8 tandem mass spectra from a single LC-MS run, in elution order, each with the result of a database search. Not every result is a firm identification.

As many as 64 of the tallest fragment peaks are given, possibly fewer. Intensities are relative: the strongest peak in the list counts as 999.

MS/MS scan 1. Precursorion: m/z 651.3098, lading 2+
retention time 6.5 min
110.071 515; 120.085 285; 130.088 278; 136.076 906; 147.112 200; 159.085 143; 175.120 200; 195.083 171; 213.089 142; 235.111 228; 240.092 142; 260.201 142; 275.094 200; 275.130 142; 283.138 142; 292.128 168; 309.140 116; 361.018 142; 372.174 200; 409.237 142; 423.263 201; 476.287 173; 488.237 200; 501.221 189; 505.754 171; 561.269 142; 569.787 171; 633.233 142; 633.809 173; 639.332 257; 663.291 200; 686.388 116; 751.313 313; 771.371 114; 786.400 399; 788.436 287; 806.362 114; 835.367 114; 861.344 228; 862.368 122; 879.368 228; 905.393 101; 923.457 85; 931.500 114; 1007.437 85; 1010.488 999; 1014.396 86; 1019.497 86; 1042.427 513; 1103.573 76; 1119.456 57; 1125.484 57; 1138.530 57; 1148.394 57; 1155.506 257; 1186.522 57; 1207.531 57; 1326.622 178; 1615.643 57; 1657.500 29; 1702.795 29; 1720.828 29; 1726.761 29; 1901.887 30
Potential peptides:
1. YQSHFSEYIK, confident, 99%
PTMs: none | Calculated monoisotopic mass: 1300.6088 Da | Bond coverage: 8 of 9
Interpreted peaks: 147.112 (y(1)), 260.201 (y(2)), 423.263 (y(3)), 639.332 (y(5)), 786.400 (y(6)), 923.457 (y(7)), 1010.488 (y(8)), 505.754 (y(8)(2+)), 569.787 (y(9)(2+)), 292.128 (b(2)), 663.291 (b(5)), 879.368 (b(7)), 1042.427 (b(8)), 1155.506 (b(9)), 130.088 (y(1)-17), 561.269 (y(9)-17(2+)), 861.344 (b(7)-18), 110.071 (imm(H)), 136.076 (imm(Y))

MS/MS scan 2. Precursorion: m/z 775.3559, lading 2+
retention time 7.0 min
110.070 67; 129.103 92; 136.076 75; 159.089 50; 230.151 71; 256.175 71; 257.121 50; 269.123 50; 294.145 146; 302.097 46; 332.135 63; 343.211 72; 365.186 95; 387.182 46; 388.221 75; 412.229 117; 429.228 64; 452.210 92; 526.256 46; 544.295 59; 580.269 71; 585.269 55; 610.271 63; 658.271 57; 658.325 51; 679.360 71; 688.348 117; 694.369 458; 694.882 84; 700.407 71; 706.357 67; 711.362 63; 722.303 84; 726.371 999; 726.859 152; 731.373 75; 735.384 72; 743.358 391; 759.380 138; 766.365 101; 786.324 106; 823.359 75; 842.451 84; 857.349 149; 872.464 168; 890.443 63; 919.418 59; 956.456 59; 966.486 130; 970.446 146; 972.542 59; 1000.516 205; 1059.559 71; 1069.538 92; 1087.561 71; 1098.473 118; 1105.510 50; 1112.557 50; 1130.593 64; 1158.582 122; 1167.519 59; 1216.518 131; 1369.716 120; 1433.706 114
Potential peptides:
1. RVSS[+79.9663]FEALQSAM[+15.9949]K, leaning, 80%
2. RVS[+79.9663]SFEALQSAM[+15.9949]K, doubtful, 15%
The doubt is over which residue is modified.
Interpreted peaks for the first candidate: 294.145 (y(2)), 365.186 (y(3)), 452.210 (y(4)), 580.269 (y(5)), 256.175 (b(2)), 343.211 (b(3)), 786.324 (b(6)), 857.349 (b(7)), 970.446 (b(8)), 1098.473 (b(9)), 129.103 (y(1)-18), 412.229 (b(4)-98), 688.348 (b(6)-98), 759.380 (b(7)-98), 872.464 (b(8)-98), 1000.516 (b(9)-98), 1087.561 (b(10)-98), 1167.519 (b(10)-18), 1158.582 (b(11)-98), 726.371 (prec-98(2+)), 743.358 (prec-64(2+)), 766.365 (prec-18(2+))

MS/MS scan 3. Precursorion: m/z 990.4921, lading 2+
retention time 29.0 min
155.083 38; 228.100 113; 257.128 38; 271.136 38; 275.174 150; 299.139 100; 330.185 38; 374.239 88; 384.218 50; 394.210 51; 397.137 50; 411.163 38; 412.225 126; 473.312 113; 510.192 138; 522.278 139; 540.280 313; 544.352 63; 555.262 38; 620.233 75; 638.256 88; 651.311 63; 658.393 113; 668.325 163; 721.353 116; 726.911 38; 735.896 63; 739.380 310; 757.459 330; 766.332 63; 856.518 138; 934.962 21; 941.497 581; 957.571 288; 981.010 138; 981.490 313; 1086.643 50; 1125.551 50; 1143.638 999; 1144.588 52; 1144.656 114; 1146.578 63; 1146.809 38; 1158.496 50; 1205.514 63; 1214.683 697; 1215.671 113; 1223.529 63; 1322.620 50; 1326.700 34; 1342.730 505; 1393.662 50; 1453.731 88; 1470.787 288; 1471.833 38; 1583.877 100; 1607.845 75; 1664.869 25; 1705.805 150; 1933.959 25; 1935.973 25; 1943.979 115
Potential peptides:
1. T[+79.9663]GSALQQAGETVVNAVVGAK, tentative, 55%
2. TGS[+79.9663]ALQQAGETVVNAVVGAK, tentative, 40%
The doubt is over which residue is modified.
Interpreted peaks for the first candidate: 275.174 (y(3)), 374.239 (y(4)), 473.312 (y(5)), 544.352 (y(6)), 658.393 (y(7)), 757.459 (y(8)), 856.518 (y(9)), 957.571 (y(10)), 1143.638 (y(12)), 1214.683 (y(13)), 1342.730 (y(14)), 1470.787 (y(15)), 735.896 (y(15)(2+)), 1583.877 (y(16)), 510.192 (b(5)), 638.256 (b(6)), 1223.529 (b(12)), 1322.620 (b(13)), 1705.805 (b(17)), 228.100 (b(3)-98), 299.139 (b(4)-98), 412.225 (b(5)-98), 540.280 (b(6)-98), 620.233 (b(6)-18), 668.325 (b(7)-98), 739.380 (b(8)-98), 1125.551 (b(12)-98), 1205.514 (b(12)-18), 1607.845 (b(17)-98), 1664.869 (b(18)-98), 941.497 (prec-98(2+)), 981.490 (prec-18(2+))

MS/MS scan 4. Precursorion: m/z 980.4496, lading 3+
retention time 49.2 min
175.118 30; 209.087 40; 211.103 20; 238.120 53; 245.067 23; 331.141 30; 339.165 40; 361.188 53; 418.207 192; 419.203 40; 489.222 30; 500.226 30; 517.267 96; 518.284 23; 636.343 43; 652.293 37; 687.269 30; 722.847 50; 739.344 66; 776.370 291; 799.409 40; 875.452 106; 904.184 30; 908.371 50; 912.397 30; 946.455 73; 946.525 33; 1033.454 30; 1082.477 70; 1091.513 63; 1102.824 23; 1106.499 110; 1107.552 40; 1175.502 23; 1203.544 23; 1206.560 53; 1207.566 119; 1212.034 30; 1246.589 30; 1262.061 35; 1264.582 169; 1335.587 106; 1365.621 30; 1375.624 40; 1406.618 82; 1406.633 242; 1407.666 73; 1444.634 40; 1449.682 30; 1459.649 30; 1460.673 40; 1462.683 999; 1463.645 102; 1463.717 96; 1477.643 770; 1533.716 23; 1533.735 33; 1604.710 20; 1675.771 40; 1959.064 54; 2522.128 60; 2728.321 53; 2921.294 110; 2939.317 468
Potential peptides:
1. AAGVTVHYYEDEAAPTGTC[+57.0215]AVC[+57.0215]VVGGER, confident, 99%
PTMs: carbamidomethylation on C19 and carbamidomethylation on C22 | Calculated monoisotopic mass: 2938.3226 Da | Bond coverage: 17 of 27
Interpreted peaks: 175.118 (y(1)), 361.188 (y(3)), 418.207 (y(4)), 517.267 (y(5)), 776.370 (y(7)), 875.452 (y(8)), 1106.499 (y(10)), 1207.566 (y(11)), 1264.582 (y(12)), 1365.621 (y(13)), 1462.683 (y(14)), 1533.716 (y(15)), 636.343 (b(7)), 799.409 (b(8)), 1091.513 (b(10)), 1206.560 (b(11)), 1335.587 (b(12)), 1406.618 (b(13)), 1477.643 (b(14)), 739.344 (b(14)(2+)), 1675.771 (b(16)), 1082.477 (b(21)(2+)), 1212.034 (b(23)(2+)), 2522.128 (b(24)), 1246.589 (y(12)-18), 722.847 (y(14)-18(2+)), 1262.061 (y(23)-17(2+)), 1459.649 (b(14)-18), 2939.317 (prec), 331.141 (C[+57.0215]AV internal)

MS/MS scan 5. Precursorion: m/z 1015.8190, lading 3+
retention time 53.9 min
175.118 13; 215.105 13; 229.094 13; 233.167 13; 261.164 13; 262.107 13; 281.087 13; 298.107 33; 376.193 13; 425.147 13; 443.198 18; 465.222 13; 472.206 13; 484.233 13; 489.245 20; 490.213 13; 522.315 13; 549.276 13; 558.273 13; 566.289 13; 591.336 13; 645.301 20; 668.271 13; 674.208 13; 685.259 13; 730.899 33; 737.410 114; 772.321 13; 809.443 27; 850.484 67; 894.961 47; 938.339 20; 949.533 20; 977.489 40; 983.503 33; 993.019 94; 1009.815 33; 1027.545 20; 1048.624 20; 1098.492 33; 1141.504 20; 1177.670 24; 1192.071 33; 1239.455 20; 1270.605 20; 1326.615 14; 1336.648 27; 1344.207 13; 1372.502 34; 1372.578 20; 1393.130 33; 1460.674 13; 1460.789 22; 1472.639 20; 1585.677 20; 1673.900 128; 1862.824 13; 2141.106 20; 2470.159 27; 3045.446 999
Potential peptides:
1. IFNNSSGSSS[+79.9663]PVDGRPADEVVLPNTLHR, fairly confident, 95%
PTMs: phosphorylation on S10 | Calculated monoisotopic mass: 3044.4353 Da | Bond coverage: 13 of 27
Interpreted peaks: 175.118 (y(1)), 737.410 (y(6)), 850.484 (y(7)), 1048.624 (y(9)), 1177.670 (y(10)), 1460.789 (y(13)), 730.899 (y(13)(2+)), 1673.900 (y(15)), 894.961 (y(16)(2+)), 993.019 (y(18)(2+)), 1192.071 (y(22)(2+)), 2470.159 (y(23)), 1393.130 (y(26)(2+)), 261.164 (b(2)), 489.245 (b(4)), 1585.677 (b(15)), 1098.492 (b(21)(2+)), 1027.545 (y(19)-98(2+)), 2141.106 (y(20)-98), 1270.605 (y(24)-17(2+)), 558.273 (b(5)-18), 645.301 (b(6)-18), 233.167 (a(2)), 1009.815 (prec-18(3+)), 3045.446 (prec)

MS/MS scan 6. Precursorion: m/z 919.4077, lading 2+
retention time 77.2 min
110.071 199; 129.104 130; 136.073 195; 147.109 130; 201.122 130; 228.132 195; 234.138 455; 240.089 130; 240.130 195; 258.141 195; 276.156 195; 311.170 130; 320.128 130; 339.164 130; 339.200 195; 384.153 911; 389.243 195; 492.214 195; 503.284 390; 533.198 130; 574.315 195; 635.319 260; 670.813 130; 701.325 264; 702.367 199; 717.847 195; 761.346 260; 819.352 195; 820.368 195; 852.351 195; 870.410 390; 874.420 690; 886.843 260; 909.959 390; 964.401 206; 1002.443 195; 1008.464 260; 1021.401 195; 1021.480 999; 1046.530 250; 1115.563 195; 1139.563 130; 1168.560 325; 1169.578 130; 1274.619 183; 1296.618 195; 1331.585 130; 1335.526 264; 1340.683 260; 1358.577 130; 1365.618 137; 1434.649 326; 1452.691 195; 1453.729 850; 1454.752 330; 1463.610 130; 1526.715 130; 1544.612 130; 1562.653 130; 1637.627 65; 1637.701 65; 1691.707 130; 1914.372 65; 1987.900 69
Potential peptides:
1. SISSS[+79.9663]QFFGDQANLEK, tentative, 50%
2. SISS[+79.9663]SQFFGDQANLEK, doubtful, 35%
3. SIS[+79.9663]SSQFFGDQANLEK, doubtful, 15%
The doubt is over which residue is modified.
Interpreted peaks for the first candidate: 276.156 (y(2)), 389.243 (y(3)), 503.284 (y(4)), 574.315 (y(5)), 702.367 (y(6)), 874.420 (y(8)), 1021.480 (y(9)), 1168.560 (y(10)), 1296.618 (y(11)), 1463.610 (y(12)), 1637.701 (y(14)), 819.352 (y(14)(2+)), 201.122 (b(2)), 1021.401 (b(9)), 1335.526 (b(12)), 1562.653 (b(14)), 1691.707 (b(15)), 258.141 (y(2)-18), 1365.618 (y(12)-98), 1452.691 (y(13)-98), 1544.612 (b(14)-18), 870.410 (prec-98(2+))

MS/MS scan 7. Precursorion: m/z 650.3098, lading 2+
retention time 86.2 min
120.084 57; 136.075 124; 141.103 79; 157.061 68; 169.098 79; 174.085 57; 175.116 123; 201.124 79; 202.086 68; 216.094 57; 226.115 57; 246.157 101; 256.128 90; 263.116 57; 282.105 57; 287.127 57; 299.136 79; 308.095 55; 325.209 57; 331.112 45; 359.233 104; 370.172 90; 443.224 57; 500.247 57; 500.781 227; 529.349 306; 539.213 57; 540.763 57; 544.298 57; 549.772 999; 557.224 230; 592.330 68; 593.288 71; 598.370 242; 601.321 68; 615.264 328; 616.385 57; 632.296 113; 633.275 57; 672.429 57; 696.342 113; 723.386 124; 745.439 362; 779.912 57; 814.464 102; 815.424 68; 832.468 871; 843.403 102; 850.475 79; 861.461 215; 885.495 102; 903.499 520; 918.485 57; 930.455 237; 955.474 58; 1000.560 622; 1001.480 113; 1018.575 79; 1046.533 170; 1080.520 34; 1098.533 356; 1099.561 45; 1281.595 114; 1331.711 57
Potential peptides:
1. NSPASFS[+79.9663]GLLAR, confident, 99%
PTMs: phosphorylation on S7 | Calculated monoisotopic mass: 1298.6020 Da | Bond coverage: 10 of 11
Interpreted peaks: 175.116 (y(1)), 246.157 (y(2)), 359.233 (y(3)), 529.349 (y(5)), 696.342 (y(6)), 843.403 (y(7)), 930.455 (y(8)), 1001.480 (y(9)), 1098.533 (y(10)), 549.772 (y(10)(2+)), 593.288 (y(11)(2+)), 202.086 (b(2)), 299.136 (b(3)), 370.172 (b(4)), 598.370 (y(6)-98), 745.439 (y(7)-98), 832.468 (y(8)-98), 903.499 (y(9)-98), 1000.560 (y(10)-98), 1080.520 (y(10)-18), 500.781 (y(10)-98(2+)), 540.763 (y(10)-18(2+)), 544.298 (y(11)-98(2+)), 282.105 (b(3)-17), 174.085 (a(2)), 601.321 (prec-98(2+)), 141.103 (PA-28 internal), 169.098 (PA internal), 256.128 (SPA internal)

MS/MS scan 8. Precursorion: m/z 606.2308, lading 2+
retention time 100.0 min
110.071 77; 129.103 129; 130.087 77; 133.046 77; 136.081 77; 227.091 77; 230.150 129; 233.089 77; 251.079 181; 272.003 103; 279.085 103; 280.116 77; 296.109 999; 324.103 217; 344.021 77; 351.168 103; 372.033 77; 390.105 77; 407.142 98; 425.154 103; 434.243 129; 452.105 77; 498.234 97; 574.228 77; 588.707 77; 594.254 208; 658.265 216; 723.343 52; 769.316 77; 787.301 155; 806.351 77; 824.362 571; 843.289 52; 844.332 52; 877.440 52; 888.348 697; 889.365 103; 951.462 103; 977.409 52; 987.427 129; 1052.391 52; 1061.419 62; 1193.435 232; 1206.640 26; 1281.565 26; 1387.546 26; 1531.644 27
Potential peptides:
1. C[+57.0215]YTEC[+57.0215]FGM[+15.9949]K, confident, 99%
PTMs: carbamidomethylation on C1, carbamidomethylation on C5 and oxidation on M8 | Calculated monoisotopic mass: 1210.4457 Da | Bond coverage: 5 of 8
Interpreted peaks: 351.168 (y(3)), 498.234 (y(4)), 658.265 (y(5)), 787.301 (y(6)), 888.348 (y(7)), 324.103 (b(2)), 425.154 (b(3)), 129.103 (y(1)-18), 130.087 (y(1)-17), 230.150 (y(2)-64), 769.316 (y(6)-18), 407.142 (b(3)-18), 843.289 (b(6)-18), 133.046 (a(1)), 296.109 (a(2)), 574.228 (prec-64(2+))

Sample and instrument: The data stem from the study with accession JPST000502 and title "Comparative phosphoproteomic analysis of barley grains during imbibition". The study asks how after-ripening, which reduces grain dormancy, changes phosphosignaling in barley embryos during water imbibition. Freshly harvested and after-ripened half-grains were imbibed for 0, 1, 3 and 10 h, and the phosphoproteomes of the dissected embryos were compared. Digestion protease: trypsin. The instrument in this experiment was TripleTOF 5600.